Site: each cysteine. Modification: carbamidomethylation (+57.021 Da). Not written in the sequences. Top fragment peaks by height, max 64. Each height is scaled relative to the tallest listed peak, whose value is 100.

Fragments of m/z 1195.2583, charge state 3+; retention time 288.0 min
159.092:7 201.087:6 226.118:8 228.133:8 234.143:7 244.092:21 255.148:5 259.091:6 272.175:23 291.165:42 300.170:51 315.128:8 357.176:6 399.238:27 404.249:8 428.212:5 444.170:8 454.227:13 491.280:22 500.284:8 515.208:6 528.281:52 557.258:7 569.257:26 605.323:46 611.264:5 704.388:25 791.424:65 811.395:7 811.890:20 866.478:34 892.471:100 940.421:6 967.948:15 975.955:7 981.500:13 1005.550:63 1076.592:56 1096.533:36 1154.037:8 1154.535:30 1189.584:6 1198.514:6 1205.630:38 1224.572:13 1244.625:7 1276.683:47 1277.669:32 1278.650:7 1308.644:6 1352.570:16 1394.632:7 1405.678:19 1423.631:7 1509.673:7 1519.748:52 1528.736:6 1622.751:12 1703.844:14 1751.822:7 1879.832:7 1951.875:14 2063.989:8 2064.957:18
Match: WLVEPQIDDPNSNLEEAINEAEAITSVNSLGSK with an M+1 precursor (prob. 0.80)
Neutral mass: 3582.753 Da (M+1 peak)
Peak labels: 892.471 y9, 791.424 y8, 1005.550 y10, 1076.592 y11, 528.281 b4, 1519.748 y15, 300.170 b2, 1276.683 y13, 605.323 y6, 291.165 y3, 1205.630 y12, 1096.533 b9, 866.478 b7, 399.238 b3, 569.257 internal-PQIDD, 704.388 y7, 272.175 a2, 491.280 y5, 244.092 internal-NE, 454.227 internal-VEPQ, 981.500 b8, 444.170 internal-NEAE, 226.118 internal-PQ, 315.128 internal-NEA, 2063.989 b18, 404.249 y4, 500.284 a4, 228.133 internal-NL, 159.092 imm. W, 234.143 y2, 357.176 internal-QID, 201.087 internal-EA, 259.091 internal-EE, 428.212 internal-EAIN

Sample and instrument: The specimen is from Homo sapiens. Digestion was done with trypsin. The fragmentation method was HCD.